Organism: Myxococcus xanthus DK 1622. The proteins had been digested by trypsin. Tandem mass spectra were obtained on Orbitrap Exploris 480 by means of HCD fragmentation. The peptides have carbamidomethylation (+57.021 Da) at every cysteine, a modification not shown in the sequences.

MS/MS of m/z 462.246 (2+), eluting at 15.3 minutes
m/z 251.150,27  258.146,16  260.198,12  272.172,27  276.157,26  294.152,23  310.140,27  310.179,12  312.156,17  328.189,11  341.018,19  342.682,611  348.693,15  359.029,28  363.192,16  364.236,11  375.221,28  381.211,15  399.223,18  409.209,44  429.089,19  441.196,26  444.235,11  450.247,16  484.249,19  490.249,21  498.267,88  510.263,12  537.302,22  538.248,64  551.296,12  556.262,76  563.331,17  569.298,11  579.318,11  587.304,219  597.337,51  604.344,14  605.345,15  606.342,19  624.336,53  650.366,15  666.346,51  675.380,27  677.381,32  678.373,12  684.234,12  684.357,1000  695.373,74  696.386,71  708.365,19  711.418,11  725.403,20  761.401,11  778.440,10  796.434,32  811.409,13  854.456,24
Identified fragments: 260.20 (y2), 537.30 (y4), 624.34 (y5), 695.37 (y6)
Match: EVASNYLK (prob. 0.90)
Modified residues: none
Molecular formula: C41H66N10O14
Bonds covered: 4 of 7
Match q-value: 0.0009
Stretches of unproven order: E1-V2, N5-Y6, L7-K8